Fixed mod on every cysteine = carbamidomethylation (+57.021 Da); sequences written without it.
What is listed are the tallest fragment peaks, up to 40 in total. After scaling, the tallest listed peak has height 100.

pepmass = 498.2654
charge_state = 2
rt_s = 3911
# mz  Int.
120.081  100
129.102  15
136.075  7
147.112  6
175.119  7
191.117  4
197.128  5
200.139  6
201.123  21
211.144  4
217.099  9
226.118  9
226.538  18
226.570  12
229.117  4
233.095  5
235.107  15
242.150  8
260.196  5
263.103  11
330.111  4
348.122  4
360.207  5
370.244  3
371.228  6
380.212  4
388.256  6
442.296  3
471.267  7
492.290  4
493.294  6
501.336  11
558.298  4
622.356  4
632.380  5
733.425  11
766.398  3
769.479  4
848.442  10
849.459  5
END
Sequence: FDTMLQLK
Assignment confidence: very strong, 99%
Runners-up: none
Molecular formula: C45H74N10O13S
Theoretical neutral mass: 994.5158 Da
Precursor mass error: +0.5 ppm
Matched intensity: 59%
Backbone bonds with an ion: 7 of 7
Protein: Ribonuclease R (rnr, A0AAE5XC99)
Position in protein: 473-480
Neutral mass: 994.516 Da
Termini: one end was not made by the enzyme
Fragment ions:
- 120.08: Imm-F
- 235.11: a_2
- 129.10: y_1-H2O
- 263.10: b_2
- 733.43: y_6
- 501.34: y_4
- 848.44: y_7
- 242.15: LQ internal
- 147.11: y_1
- 388.26: y_3
- 371.23: y_3-NH3
- 632.38: y_5
- 260.20: y_2
- 233.10: TM internal
- 330.11: DTM-H2O internal
- 348.12: DTM internal
- 370.24: y_3-H2O

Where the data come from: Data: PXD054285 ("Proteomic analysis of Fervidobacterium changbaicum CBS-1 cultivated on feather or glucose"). The material is from Fervidobacterium changbaicum. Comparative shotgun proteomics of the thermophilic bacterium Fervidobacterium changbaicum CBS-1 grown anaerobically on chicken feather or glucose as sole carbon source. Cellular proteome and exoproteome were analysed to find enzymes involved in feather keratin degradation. Sample conditions: strain: CBS-1; genome: CP026721. Proteins were subjected to digestion with trypsin. Instrument used: Orbitrap Exploris 480.